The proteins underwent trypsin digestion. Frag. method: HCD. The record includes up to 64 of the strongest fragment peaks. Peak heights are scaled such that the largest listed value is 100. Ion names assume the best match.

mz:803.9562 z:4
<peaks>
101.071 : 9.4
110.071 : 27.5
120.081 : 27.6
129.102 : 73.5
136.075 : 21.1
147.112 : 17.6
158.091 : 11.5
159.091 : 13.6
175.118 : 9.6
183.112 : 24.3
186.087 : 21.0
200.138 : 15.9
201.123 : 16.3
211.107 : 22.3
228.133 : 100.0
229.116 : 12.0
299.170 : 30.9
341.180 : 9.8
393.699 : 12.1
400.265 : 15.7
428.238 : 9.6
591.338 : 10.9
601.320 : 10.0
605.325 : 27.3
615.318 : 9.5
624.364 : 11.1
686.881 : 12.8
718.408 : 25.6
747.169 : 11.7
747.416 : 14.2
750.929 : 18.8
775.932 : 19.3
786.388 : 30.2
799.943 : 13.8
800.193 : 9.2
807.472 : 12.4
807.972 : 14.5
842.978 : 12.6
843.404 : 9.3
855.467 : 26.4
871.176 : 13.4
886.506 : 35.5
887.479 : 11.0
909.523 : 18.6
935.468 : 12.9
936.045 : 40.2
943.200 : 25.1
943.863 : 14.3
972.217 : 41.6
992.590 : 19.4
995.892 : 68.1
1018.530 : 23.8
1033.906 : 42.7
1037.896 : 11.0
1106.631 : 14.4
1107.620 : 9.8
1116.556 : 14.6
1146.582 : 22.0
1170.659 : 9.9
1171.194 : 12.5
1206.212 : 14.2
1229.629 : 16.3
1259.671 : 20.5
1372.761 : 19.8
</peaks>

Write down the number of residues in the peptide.
29 residues.

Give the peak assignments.
228.13 -> b2, 129.10 -> y1-18, 995.89 -> y27^3, 1033.91 -> y28^3, 972.22 -> y26^3, 936.05 -> y16^2, 886.51 -> y15^2, 299.17 -> b3, 110.07 -> imm(H), 605.33 -> y5, 855.47 -> y7, 718.41 -> y6, 943.20 -> y25^3, 183.11 -> internal-SL-18, 1018.53 -> y8, 211.11 -> b2-17, 1146.58 -> y9, 136.08 -> imm(Y), 186.09 -> internal-NA, 1259.67 -> y10, 1372.76 -> y11, 992.59 -> y17^2, 750.93 -> y12^2, 909.52 -> y24^3, 147.11 -> y1, 201.12 -> internal-SL, 1229.63 -> b12, 200.14 -> a2, 1116.56 -> b11, 807.97 -> y13^2 M+1, 1106.63 -> y19^2, 1206.21 -> y21^2, 747.42 -> y27^4 M+1, 871.18 -> y23^3, 686.88 -> y11^2, 842.98 -> y14^2, 807.47 -> y13^2, 229.12 -> internal-DL, 747.17 -> y27^4, 158.09 -> internal-NA-28, 624.36 -> y16^3, 591.34 -> y15^3, 1170.66 -> b22-18^2, 428.24 -> y7^2, 615.32 -> b12^2, 101.07 -> imm(Q)

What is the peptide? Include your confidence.
INASTDSLAKDLIVSALKLIQYHLTQQTK, 99%